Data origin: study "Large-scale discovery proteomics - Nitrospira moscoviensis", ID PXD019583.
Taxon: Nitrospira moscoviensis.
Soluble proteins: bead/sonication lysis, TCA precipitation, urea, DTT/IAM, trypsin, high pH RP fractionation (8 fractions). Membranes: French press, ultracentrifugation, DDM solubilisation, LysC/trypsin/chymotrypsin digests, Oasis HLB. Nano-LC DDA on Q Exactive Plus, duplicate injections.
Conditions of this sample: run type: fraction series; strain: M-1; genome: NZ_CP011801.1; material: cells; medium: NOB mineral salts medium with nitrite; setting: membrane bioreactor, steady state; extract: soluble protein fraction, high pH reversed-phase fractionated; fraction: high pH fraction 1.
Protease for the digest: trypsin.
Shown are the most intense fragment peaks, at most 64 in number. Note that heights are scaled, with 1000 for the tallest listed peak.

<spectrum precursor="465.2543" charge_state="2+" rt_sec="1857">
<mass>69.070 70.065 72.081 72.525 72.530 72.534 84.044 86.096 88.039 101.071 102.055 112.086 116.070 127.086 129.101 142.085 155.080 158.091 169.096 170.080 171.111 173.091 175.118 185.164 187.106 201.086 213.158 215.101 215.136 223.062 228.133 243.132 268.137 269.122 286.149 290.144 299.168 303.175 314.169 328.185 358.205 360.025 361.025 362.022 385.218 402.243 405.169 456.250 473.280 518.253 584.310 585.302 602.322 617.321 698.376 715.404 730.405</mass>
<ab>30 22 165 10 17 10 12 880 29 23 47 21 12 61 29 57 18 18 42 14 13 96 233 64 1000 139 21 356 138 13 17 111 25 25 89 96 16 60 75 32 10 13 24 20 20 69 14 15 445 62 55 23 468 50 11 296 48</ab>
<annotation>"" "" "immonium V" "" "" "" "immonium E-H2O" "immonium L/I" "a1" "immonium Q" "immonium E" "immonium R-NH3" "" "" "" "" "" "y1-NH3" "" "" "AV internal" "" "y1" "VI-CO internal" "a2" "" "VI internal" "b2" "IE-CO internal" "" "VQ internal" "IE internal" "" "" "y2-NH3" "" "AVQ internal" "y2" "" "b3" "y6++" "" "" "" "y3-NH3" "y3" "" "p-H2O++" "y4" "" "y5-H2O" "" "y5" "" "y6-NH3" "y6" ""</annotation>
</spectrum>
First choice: DVIEAVQR (99%)
Monoisotopic mass: 928.4978 Da; Precursor mass error: -4.0 ppm; Cleavages seen: 6 of 7; Source protein: Putative Tol-Pal system protein YbgF (Modular protein) (NITMOv2_3694, A0A0K2GGL8); Residues: 167-174; Species: Nitrospira moscoviensis; Stretches of unproven order: D1-V2
Probable second peptide in the scan: AELVIDDR (2+, m/z 465.74): 201.086: b2, 290.144: y2, 314.169: b3, 405.169: y3, 518.253: y4, 617.321: y5, 730.405: y6